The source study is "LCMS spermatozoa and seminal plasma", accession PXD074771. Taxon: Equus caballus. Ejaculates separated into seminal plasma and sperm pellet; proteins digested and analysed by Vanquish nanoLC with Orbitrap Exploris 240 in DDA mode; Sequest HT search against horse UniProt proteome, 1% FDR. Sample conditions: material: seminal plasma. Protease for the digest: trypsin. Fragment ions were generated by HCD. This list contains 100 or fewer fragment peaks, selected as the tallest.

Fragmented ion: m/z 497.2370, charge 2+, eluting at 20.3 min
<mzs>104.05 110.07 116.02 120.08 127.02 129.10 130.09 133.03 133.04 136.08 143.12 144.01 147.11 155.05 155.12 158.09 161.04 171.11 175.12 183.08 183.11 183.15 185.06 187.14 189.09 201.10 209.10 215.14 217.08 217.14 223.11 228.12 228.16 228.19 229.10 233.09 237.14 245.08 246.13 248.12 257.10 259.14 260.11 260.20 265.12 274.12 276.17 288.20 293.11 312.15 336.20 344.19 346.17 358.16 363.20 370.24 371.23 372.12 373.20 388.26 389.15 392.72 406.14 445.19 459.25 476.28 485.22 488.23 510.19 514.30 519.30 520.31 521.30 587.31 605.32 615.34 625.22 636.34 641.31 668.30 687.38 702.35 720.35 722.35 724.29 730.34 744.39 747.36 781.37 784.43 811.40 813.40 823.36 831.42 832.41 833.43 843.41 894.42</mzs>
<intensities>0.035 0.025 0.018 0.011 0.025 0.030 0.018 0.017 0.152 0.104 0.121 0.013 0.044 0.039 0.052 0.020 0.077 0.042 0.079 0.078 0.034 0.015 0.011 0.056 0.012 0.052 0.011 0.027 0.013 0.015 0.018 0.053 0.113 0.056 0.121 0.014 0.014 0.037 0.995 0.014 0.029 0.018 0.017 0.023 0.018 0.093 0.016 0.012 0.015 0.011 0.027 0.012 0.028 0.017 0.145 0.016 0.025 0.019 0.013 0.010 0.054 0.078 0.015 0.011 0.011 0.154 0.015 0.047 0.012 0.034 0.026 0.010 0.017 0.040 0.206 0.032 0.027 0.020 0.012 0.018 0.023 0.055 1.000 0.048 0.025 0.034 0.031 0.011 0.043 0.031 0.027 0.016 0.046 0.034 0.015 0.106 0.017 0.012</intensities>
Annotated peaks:
  175.12 y1+
  276.17 y2+
  363.20 y3+
  476.28 y4+
  605.32 y5+
  720.35 y6+
  833.43 y7+
  274.12 b2+
  389.15 b3+
  158.09 y1-NH3+
  259.14 y2-NH3+
  346.17 y3-NH3+
  459.25 y4-NH3+
  587.31 y5-H2O+
  702.35 y6-H2O+
  133.04 a1+
  246.13 a2+
  488.23 prec-H2O++
  189.09 internal-ST
  217.08 internal-DE-CO
  245.08 internal-DE
  358.16 internal-IDE
  445.19 internal-DELS
Peptide candidates: {"C[+57.0215]IDELSTR": "99%"}
Mass error: -0.2 ppm; Share of listed intensity explained: 59%; Backbone bonds with an ion: 7 of 7; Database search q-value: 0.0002; Protein: Outer dense fiber protein 1 (ODF1, A0A3Q2L7U0); Taxon: Equus caballus; Observed mass: 992.459 Da